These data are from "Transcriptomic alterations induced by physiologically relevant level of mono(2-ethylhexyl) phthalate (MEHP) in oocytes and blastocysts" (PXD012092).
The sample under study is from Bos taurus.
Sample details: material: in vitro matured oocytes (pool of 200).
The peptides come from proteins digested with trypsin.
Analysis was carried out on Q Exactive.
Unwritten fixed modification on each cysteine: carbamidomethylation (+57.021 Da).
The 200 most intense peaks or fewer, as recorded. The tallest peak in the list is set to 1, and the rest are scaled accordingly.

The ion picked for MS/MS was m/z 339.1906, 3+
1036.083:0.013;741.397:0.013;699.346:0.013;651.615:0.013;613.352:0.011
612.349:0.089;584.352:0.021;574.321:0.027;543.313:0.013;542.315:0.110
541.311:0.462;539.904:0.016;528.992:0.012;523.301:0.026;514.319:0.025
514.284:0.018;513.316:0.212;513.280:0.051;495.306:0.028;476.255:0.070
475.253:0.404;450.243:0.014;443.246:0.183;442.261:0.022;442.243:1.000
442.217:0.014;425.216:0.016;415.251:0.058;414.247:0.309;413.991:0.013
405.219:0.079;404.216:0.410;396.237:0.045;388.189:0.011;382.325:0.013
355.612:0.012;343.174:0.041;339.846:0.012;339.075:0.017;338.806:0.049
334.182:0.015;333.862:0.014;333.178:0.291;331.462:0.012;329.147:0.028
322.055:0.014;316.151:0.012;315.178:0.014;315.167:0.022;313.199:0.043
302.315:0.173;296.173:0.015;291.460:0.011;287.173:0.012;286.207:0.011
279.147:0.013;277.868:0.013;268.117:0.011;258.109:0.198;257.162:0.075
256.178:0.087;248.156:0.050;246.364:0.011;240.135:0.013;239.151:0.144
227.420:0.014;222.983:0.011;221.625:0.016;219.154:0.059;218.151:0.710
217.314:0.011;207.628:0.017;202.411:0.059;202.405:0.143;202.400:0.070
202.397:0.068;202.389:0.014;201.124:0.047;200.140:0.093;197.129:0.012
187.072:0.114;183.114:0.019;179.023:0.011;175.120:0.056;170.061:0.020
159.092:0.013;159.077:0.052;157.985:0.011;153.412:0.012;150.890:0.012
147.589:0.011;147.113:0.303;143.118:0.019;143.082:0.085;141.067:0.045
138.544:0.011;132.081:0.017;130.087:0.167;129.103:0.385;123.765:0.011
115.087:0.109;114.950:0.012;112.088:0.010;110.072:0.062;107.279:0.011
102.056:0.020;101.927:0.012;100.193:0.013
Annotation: 442.24 = b4, 218.15 = y2, 541.31 = b5, 404.22 = y4, 475.25 = y5, 129.10 = y1-H2O, 414.25 = a4, 147.11 = y1, 333.18 = y3, 513.32 = a5, 258.11 = AAD internal, 443.25 = b4 M+1, 130.09 = y1-NH3, 239.15 = b2-NH3, 187.07 = GE internal, 542.32 = b5 M+1, 115.09 = AA-CO internal, 200.14 = y2-H2O, 612.35 = b6, 256.18 = b2, 143.08 = AA internal, 405.22 = y4 M+1, 476.26 = y5 M+1, 219.15 = y2 M+1, 415.25 = a4 M+1, 159.08 = GE-CO internal, 201.12 = y2-NH3, 313.20 = b3, 343.17 = RGE internal, 329.15 = AADA internal, 574.32 = y6, 523.30 = b5-H2O, 514.32 = a5 M+1, 315.17 = y3-H2O, 584.35 = a6, 102.06 = immonium E, 221.63 = b4^2+, 425.22 = b4-NH3, 334.18 = y3 M+1, 296.17 = b3-NH3, 543.31 = b5 M+2, 316.15 = y3-NH3, 613.35 = b6 M+1, 112.09 = immonium R-NH3
Putative peptide: VRGEVAADAK
Posterior probability: 99%
Next best: none in contention
Modifications: none; Elemental formula: C42H74N14O15; Monoisotopic mass: 1014.5458 Da; Precursor mass error: +4.1 ppm; Intensity explained: 80%; Bonds covered: 8 of 9; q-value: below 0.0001; Observed mass: 1014.550 Da; Order not shown by the fragments: V1-R2